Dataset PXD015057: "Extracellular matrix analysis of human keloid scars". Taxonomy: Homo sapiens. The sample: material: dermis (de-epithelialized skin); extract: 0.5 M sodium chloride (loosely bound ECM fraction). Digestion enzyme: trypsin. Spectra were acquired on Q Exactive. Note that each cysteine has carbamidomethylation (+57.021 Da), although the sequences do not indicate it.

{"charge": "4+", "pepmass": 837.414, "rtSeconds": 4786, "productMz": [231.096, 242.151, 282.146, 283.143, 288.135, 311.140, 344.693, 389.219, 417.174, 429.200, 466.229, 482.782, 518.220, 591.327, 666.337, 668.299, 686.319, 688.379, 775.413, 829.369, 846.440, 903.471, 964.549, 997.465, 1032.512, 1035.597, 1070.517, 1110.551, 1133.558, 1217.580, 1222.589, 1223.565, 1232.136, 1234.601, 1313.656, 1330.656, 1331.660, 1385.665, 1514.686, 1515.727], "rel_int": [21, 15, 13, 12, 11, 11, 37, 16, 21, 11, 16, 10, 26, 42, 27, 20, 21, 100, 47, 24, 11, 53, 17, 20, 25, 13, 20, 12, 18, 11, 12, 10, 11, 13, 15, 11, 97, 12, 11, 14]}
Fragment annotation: {"591.327": "y5", "688.379": "y6 +P", "344.693": "y6++", "775.413": "y7 +S", "846.440": "y8 +A", "903.471": "y9 +G", "1032.512": "y10 +E", "1133.558": "y11 +T", "1234.601": "y12 +T", "1331.660": "y13 +P", "666.337": "y13++", "231.096": "b2 +TE", "417.174": "b3 +W", "518.220": "b4 +T", "686.319": "b6 +PA", "1222.589": "b12", "1385.665": "b13 +Y", "1514.686": "b14 +E", "1217.580": "y12-NH3", "1313.656": "y13-H2O", "668.299": "b6-H2O", "242.151": "int IQ", "282.146": "int SPP", "288.135": "int WT", "389.219": "int IQF", "429.200": "int PTTE", "466.229": "int PGPVD"}
Peptide matches: {"TEWTPAPGPVDAYEIQFIPTTEGASPPFTAR": 0.99}
Monoisotopic mass: 3345.6194 Da
Matched intensity: 79%
Cleavages seen: 16 of 30
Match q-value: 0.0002
Species: Homo sapiens